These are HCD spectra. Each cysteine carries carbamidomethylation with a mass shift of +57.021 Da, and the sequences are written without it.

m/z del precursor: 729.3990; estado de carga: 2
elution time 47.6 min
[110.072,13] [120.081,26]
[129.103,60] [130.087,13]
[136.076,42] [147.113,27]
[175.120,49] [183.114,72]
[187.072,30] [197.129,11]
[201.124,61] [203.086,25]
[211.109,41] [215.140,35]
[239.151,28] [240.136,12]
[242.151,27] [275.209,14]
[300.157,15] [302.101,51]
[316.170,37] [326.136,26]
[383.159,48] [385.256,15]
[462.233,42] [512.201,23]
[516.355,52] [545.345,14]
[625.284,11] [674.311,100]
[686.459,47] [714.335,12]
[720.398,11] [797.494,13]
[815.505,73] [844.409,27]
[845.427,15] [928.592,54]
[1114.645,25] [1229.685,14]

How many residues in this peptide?
Number of residues: 13.

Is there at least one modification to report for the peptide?
No modifications to list.

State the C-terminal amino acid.
K, lysine.

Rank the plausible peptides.
EVDGEIEAVLQKK
How sure: 0.99
Other contenders: none found

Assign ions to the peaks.
y1-H2O	129.103
y1-NH3	130.087
y1	147.113
internal-GE	187.072
a2	201.124
b2-H2O	211.109
internal-LQ	242.151
y2	275.209
internal-GEI	300.157
internal-DGE	302.101
b3-H2O	326.136
b4-H2O	383.159
y3-H2O	385.256
b5-H2O	512.201
y4	516.355
b6-H2O	625.284
y6	686.459
precursor-H2O²⁺	720.398
y7-H2O	797.494
y7	815.505
y8	928.592
y10	1114.645
y11	1229.685

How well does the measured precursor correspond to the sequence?
Theoretical m/z = 729.3959, thus error = +4.2 ppm.